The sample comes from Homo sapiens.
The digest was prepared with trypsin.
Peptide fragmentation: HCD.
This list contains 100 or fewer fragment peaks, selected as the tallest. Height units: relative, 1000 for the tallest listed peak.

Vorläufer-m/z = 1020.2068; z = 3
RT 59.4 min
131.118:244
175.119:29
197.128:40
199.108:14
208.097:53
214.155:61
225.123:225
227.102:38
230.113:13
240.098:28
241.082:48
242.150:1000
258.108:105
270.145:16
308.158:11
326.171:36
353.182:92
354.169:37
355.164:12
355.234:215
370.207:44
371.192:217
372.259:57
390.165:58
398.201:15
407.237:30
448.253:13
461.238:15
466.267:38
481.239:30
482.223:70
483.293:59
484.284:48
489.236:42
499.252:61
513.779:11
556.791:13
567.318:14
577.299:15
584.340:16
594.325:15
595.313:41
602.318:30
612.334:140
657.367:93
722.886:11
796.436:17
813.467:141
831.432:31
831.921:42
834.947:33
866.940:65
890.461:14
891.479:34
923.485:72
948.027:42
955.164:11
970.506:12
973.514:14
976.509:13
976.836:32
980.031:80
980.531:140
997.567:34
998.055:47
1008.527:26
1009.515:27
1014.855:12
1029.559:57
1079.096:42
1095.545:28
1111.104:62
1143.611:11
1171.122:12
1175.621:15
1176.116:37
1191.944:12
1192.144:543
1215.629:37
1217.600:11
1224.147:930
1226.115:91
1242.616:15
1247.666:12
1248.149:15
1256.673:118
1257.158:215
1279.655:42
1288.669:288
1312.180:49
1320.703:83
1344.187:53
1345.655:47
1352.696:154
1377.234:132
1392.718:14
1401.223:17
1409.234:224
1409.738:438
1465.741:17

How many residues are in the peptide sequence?
Length: 27 residues.

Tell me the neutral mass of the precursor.
It is 3057.599 Da, since (m/z − 1.00728) × 3 gives that value.

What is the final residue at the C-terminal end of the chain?
Residue: arginine (R).

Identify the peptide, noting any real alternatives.
  LQLQEPEYVLLAAM[Oxidation]ALFSPDRPGVTQR 99%

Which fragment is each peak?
{"y1": 175.12, "internal EP-CO": 199.11, "a2": 214.16, "b2-NH3": 225.12, "internal EP": 227.10, "internal TQ": 230.11, "internal QE-H2O": 240.10, "b2": 242.15, "internal QE": 258.11, "internal LQE-H2O": 353.18, "b3": 355.23, "internal QLQ": 370.21, "internal LQE": 371.19, "internal PEY": 390.17, "y7++": 407.24, "b4-NH3": 466.27, "b4": 483.29, "internal PEYV": 489.24, "internal QLQE": 499.25, "y10++": 556.79, "a5": 584.34, "b5-H2O": 594.33, "b5-NH3": 595.31, "internal PEYVL": 602.32, "b5": 612.33, "y6": 657.37, "y7-NH3": 796.44, "y7": 813.47, "y15++": 831.43, "y16-CH4SO++": 834.95, "y16++": 866.94, "y17++": 923.49, "y18-CH4SO++": 948.03, "y18++": 980.03, "y18++ iso1": 980.53, "y19-CH4SO++": 997.57, "y9-NH3": 1008.53, "y19++": 1029.56, "y20-CH4SO++": 1079.10, "y10-NH3": 1095.55, "y20++": 1111.10, "y21-CH4SO++": 1143.61, "y21++": 1175.62, "y21++ iso1": 1176.12, "y22-CH4SO++": 1192.14, "y22-NH3++": 1215.63, "y22++": 1224.15, "y11-NH3": 1242.62, "y23-H2O++": 1279.66, "y23++": 1288.67, "y24-NH3++": 1344.19, "y24++": 1352.70, "y25-CH4SO++": 1377.23, "y25++": 1409.23, "y25++ iso1": 1409.74}

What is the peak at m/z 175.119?
The peak at m/z 175.119 is assigned to y1, which represents the last residue (R), charge 1+.